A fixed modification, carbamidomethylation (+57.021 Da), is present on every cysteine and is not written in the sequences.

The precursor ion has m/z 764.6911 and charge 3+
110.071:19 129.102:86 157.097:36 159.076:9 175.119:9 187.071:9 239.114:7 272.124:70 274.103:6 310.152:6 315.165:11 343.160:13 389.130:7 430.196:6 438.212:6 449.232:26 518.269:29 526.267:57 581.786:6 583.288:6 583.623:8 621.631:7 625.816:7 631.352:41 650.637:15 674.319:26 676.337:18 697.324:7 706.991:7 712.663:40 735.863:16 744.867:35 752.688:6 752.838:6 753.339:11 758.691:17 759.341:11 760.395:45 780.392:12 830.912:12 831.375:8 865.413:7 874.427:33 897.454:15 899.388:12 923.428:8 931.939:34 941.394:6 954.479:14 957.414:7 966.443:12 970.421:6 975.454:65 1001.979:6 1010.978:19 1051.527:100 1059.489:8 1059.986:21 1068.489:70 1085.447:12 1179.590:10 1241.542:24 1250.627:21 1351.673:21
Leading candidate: GVDASDSTAHTAQPGHQ(+0.98)LGNTAR (confidence 99%)
Modifications: deamidation on Q17
Explained intensity: 90%
Protein: Protein FAM221B (FAM221B, A6H8Z2)
Protein's organism: Homo sapiens
Measured neutral mass: 2291.051 Da
Order taken from the database: G1-V2, G19-A22
Fragment assignments:
| m/z | ion |
|---|---|
| 175.12 | y1 |
| 518.27 | y5 |
| 631.35 | y6 |
| 760.40 | y7 |
| 897.45 | y8 |
| 449.23 | y8(2+) |
| 954.48 | y9 |
| 1051.53 | y10 |
| 526.27 | y10(2+) |
| 1179.59 | y11 |
| 1250.63 | y12 |
| 625.82 | y12(2+) |
| 1351.67 | y13 |
| 676.34 | y13(2+) |
| 744.87 | y14(2+) |
| 780.39 | y15(2+) |
| 830.91 | y16(2+) |
| 874.43 | y17(2+) |
| 931.94 | y18(2+) |
| 975.45 | y19(2+) |
| 1010.98 | y20(2+) |
| 674.32 | y20(3+) |
| 1068.49 | y21(2+) |
| 712.66 | y21(3+) |
| 157.10 | b2 |
| 272.12 | b3 |
| 343.16 | b4 |
| 430.20 | b5 |
| 941.39 | b10 |
| 1241.54 | b13 |
| 1059.49 | b22(2+) |
| 581.79 | y11-NH3(2+) |
| 735.86 | y14-H2O(2+) |
| 865.41 | y17-H2O(2+) |
| 923.43 | y18-NH3(2+) |
| 966.44 | y19-H2O(2+) |
| 1001.98 | y20-H2O(2+) |
| 1059.99 | y21-NH3(2+) |
| 129.10 | a2 |
| 315.17 | a4 |
| 758.69 | precursor-H2O(3+) |
| 159.08 | int AS |
| 187.07 | int DA |
| 239.11 | int HT |
| 274.10 | int DAS |
| 310.15 | int TAH |
| 389.13 | int DASD |
| 438.21 | int HTAQ |
| 110.07 | H immonium |

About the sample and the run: The sample was taken from Homo sapiens. Enzyme: trypsin. The technique used to fragment the peptides was HCD.